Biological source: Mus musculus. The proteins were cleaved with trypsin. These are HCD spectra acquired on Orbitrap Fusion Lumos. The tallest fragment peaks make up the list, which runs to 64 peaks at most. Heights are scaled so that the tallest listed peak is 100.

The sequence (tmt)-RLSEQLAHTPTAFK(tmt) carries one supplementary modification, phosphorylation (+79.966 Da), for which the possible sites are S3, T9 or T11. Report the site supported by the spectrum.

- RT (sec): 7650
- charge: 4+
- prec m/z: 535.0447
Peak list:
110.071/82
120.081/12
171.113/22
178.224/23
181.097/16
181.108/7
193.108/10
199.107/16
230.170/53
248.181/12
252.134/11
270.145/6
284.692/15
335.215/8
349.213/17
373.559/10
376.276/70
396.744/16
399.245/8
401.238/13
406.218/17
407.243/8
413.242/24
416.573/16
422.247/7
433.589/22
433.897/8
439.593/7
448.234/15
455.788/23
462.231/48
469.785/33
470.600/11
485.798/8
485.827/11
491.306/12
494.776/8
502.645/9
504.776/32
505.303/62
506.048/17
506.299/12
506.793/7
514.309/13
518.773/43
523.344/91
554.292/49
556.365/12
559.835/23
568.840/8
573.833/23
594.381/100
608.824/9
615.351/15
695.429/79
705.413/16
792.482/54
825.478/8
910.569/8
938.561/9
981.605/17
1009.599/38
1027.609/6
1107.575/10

With the modification at S3, the peptide reads (tmt)-RLS(ph)EQLAHTPTAFK(tmt). Checked against b5(2+) at 462.231, b6(2+) at 518.773 and b7(2+) at 554.292: S3 fits, no fit for T9. Judged by b7(2+) at 554.292, y4 at 695.429 and y5 at 792.482, the fit is to S3 and not to T11.

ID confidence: firm
Ion assignments: 110.071 -> H immonium | 120.081 -> F immonium | 171.113 -> internal-TP-28 | 181.097 -> internal-TP-18 | 199.107 -> internal-TP | 230.170 -> tag ion | 252.134 -> internal-PTA-18 | 270.145 -> internal-PTA | 284.692 -> b3-98(2+) | 349.213 -> b4-98(2+) | 376.276 -> y1 | 396.744 -> y5(2+) | 413.242 -> b5-98(2+) | 462.231 -> b5(2+) | 469.785 -> b6-98(2+) | 505.303 -> b7-98(2+) | 506.793 -> y7-18(2+) | 518.773 -> b6(2+) | 523.344 -> y2 | 554.292 -> b7(2+) | 573.833 -> b8-98(2+) | 594.381 -> y3 | 695.429 -> y4 | 792.482 -> y5 | 825.478 -> b5-98 | 938.561 -> b6-98 | 1009.599 -> b7-98 | 1107.575 -> b7